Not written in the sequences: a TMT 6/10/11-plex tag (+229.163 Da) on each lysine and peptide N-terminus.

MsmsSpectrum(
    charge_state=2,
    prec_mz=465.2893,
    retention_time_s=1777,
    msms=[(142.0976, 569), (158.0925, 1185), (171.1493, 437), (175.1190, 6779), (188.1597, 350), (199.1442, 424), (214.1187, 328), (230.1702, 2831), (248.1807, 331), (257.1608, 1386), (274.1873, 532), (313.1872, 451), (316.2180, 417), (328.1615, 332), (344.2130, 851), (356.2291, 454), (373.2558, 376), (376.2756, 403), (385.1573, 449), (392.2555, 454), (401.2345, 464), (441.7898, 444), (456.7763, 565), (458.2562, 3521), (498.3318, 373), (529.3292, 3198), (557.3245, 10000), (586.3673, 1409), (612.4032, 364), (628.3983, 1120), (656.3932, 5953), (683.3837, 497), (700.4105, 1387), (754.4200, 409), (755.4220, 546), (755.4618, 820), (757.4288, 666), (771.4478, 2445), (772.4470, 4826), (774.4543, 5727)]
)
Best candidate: NGGVVVR
Estimated confidence: 0.99
PTMs: only the fixed ones | Molecular formula: C37[13C]4H73N12[15N]O11 | Theoretical neutral mass: 928.5657 Da | Precursor mass error: -1.8 ppm | Explained intensity: 68% | Bonds covered: 6 of 6 | Protein: D-amino acid oxidase 2, isoform A (Daao2, Q9VM80) | Position in protein: 165-171 | Residues the ladder does not order: none
Assigned peaks:
- 175.1190: y1+ +R
- 274.1873: y2+ +V
- 373.2558: y3+ +V
- 586.3673: y6+ +GGV
- 344.2130: b1+ +N
- 401.2345: b2+ +G
- 458.2562: b3+ +G
- 557.3245: b4+ +V
- 656.3932: b5+ +V
- 755.4618: b6+ +V
- 158.0925: y1-NH3+
- 257.1608: y2-NH3+
- 356.2291: y3-NH3+
- 316.2180: a1+
- 529.3292: a4+
- 628.3983: a5+
- 456.7763: p-NH3++
- 171.1493: int. VV-CO
- 199.1442: int. VV
- 214.1187: int. GGV
- 313.1872: int. GGVV
- 230.1702: tag ion

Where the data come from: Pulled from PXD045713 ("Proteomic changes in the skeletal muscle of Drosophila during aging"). The sample comes from Drosophila melanogaster. Experimental condition: run type: fraction series; strain: w1118; material: thorax (skeletal muscle), male; mixed conditions: age 1 week and 8 weeks; fraction: 12. Proteins were cut into peptides with trypsin. MS/MS on Orbitrap Fusion, fragmentation by HCD.